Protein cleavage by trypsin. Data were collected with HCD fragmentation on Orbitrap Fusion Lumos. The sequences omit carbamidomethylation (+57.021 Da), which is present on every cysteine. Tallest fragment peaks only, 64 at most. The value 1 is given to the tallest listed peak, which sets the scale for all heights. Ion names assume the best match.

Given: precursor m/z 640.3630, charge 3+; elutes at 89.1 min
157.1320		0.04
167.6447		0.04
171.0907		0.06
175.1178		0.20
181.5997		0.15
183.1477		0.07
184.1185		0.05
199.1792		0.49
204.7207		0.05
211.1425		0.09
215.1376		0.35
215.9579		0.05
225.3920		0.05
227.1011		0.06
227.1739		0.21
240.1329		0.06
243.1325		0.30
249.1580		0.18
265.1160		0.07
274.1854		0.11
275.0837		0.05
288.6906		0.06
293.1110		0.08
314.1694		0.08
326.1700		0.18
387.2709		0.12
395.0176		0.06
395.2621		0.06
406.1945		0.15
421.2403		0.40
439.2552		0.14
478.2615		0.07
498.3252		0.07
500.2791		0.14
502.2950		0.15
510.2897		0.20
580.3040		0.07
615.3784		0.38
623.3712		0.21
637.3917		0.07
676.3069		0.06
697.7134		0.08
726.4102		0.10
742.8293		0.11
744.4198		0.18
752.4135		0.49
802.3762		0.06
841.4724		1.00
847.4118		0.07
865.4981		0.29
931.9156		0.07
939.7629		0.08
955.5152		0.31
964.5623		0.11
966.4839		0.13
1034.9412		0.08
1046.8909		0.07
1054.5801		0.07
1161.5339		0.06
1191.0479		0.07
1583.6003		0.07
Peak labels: 175.1178 is y1 +R | 274.1854 is y2 +V | 387.2709 is y3 +L | 502.2950 is y4 +D | 615.3784 is y5 +L | 744.4198 is y6 +E | 841.4724 is y7 +P | 421.2403 is y7++ | 955.5152 is y8 +N | 478.2615 is y8++ | 1054.5801 is y9 +V | 326.1700 is b3 +DPL | 439.2552 is b4 +L | 510.2897 is b5 +A | 623.3712 is b6 +L | 752.4135 is b7 +E | 865.4981 is b8 +L | 964.5623 is b9 +V | 726.4102 is y6-H2O | 183.1477 is PL-CO internal | 199.1792 is LL-CO internal | 211.1425 is PL internal | 215.1376 is LE-CO internal | 227.1011 is PE internal | 227.1739 is LL internal | 243.1325 is LE internal | 314.1694 is ALE internal | 395.2621 is PLLA internal | 637.3917 is PLLALE internal
Candidate sequences:
1. DPLLALELVNPELDLVR: 0.99
Mods: none
Chemical formula: C87H147N21O27
Calculated monoisotopic mass: 1918.0775 Da
Error: -5.4 ppm
Bond coverage: 14 of 16
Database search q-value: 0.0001
Observed mass: 1918.067 Da
Residues the ladder does not order: D1-L3